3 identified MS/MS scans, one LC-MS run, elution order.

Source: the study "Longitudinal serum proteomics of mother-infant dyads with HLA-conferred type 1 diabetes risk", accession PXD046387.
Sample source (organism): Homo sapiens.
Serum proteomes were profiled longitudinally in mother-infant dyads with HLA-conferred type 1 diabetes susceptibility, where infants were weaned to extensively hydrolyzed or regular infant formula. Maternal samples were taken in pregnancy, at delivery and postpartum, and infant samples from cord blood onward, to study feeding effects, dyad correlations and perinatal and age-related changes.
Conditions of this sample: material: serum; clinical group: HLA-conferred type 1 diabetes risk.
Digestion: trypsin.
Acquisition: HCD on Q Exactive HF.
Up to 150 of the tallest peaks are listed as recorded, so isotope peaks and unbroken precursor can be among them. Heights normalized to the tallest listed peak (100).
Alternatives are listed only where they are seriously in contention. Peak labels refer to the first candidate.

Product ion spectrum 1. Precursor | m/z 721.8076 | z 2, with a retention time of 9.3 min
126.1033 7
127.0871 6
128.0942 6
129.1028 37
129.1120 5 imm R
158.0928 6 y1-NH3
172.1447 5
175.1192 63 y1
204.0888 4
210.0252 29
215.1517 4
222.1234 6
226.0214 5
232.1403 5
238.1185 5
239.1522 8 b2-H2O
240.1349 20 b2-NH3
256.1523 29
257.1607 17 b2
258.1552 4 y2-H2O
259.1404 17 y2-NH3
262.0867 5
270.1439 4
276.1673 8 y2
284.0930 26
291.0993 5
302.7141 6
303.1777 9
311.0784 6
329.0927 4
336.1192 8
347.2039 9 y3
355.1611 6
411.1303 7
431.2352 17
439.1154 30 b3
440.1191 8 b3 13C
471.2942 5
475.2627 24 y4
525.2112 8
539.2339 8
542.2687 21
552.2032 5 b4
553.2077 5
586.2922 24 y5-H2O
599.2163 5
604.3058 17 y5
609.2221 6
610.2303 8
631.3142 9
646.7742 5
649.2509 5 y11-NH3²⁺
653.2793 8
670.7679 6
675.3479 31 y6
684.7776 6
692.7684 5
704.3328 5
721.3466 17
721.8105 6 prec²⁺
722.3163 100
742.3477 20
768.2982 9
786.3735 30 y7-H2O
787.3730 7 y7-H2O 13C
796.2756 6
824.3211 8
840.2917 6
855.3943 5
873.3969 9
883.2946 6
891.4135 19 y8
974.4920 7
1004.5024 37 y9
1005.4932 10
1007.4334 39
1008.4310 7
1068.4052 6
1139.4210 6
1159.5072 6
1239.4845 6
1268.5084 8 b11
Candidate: KQELSEAEQATR plus an iron(III) ion in place of three protons (+52.911 Da), site not determined, fairly confident, 90%
Protein: Complement C3 (C3, P01024) | Observed mass: 1441.601 Da

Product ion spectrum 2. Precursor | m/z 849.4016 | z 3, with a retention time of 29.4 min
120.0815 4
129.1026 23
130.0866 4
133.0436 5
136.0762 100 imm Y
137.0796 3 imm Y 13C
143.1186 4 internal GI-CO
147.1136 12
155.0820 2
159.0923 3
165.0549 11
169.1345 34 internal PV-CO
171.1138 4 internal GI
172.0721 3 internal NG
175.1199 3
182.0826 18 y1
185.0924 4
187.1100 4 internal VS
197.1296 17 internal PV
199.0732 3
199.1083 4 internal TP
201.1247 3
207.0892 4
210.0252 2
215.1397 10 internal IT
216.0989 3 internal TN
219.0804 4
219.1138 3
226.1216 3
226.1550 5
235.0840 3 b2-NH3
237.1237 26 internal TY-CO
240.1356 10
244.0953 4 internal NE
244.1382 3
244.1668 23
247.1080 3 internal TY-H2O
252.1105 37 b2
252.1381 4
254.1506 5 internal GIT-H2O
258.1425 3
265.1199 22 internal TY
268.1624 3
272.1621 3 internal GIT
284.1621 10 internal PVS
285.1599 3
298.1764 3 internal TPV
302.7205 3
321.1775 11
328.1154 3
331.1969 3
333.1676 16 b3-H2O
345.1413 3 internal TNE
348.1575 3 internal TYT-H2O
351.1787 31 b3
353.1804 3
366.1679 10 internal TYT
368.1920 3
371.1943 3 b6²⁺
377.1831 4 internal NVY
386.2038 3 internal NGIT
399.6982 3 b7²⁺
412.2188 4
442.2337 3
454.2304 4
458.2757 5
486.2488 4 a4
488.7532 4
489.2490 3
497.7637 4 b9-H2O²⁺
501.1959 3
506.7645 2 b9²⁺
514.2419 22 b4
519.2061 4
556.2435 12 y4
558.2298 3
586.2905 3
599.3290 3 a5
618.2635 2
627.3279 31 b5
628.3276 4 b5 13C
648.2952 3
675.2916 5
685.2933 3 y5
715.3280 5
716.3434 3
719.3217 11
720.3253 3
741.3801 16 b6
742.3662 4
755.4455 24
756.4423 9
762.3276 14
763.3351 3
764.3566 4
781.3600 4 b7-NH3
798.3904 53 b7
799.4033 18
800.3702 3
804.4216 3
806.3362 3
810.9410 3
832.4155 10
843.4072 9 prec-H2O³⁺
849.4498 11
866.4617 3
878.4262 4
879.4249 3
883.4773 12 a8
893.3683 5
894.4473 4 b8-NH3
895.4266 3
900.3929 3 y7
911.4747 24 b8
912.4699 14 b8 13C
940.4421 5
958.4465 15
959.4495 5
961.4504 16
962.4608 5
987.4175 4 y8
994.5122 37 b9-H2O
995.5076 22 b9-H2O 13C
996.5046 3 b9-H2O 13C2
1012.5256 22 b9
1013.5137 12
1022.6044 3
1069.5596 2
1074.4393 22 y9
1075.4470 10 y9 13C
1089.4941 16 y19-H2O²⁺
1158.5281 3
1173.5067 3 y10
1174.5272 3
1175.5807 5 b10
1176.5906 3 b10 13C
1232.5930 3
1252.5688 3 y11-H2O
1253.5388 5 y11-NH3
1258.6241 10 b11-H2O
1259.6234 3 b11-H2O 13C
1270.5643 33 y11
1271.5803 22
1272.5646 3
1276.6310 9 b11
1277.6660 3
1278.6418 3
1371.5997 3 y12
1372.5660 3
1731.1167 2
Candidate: HNVYINGITYTPVSSTNEKDMY, confident, 99%
Matched intensity: 64% | Protein: Alpha-2-macroglobulin (A2M, P01023) | Observed mass: 2545.183 Da

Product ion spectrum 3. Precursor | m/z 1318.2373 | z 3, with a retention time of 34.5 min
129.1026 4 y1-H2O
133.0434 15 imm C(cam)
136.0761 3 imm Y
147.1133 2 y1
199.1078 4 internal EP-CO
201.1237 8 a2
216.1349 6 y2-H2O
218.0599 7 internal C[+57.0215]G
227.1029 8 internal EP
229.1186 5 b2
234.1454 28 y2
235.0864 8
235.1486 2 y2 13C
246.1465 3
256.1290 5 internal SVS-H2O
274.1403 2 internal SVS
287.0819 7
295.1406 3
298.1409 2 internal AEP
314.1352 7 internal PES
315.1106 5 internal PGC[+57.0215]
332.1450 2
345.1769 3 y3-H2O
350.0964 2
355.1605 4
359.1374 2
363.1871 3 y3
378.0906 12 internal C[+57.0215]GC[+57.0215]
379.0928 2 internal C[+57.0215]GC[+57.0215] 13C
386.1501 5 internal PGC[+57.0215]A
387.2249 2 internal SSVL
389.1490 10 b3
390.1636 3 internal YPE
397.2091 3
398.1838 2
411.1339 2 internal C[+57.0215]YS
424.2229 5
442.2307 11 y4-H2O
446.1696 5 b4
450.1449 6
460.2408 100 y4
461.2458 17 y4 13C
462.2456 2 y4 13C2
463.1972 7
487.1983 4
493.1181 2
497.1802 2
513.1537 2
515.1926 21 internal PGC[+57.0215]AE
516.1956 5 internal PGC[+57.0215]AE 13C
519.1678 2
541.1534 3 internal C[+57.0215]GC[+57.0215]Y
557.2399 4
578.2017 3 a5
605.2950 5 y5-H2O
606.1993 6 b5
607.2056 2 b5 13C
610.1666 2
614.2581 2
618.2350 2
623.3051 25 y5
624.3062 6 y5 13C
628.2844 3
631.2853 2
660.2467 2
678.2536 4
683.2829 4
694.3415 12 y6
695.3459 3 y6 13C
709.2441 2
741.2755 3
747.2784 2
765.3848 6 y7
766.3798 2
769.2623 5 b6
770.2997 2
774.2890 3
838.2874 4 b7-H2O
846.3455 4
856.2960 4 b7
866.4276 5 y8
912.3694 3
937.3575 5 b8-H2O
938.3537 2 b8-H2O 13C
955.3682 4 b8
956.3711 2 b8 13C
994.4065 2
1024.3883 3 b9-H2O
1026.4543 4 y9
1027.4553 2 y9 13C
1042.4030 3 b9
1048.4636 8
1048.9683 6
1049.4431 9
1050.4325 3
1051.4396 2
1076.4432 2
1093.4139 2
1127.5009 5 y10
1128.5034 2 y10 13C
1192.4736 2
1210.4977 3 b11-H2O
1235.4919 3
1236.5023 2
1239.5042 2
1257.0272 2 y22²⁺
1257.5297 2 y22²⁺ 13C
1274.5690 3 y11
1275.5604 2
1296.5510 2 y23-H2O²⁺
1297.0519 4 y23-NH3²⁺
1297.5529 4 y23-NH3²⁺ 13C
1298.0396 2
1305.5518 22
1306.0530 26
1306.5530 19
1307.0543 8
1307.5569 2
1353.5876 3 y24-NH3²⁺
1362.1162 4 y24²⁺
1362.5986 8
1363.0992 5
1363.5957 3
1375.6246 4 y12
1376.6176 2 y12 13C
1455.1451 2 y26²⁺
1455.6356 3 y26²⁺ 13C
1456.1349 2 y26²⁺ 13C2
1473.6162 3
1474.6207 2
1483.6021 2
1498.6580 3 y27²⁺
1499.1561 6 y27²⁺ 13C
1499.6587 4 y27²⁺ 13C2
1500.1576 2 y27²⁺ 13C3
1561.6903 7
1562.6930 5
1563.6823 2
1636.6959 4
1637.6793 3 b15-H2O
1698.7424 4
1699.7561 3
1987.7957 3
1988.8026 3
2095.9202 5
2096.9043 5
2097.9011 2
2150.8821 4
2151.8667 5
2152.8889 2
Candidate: DLC[+57.0215]GC[+57.0215]YSVSSVLPGC[+57.0215]AEPWN[+0.9840]HGKTFTC[+57.0215]TAAYPESK at M+2, fairly confident, 90%
Matched intensity: 62% | Protein: Immunoglobulin heavy constant alpha 1 (IGHA1, P01876) | Observed mass: 3951.690 Da (M+2 peak)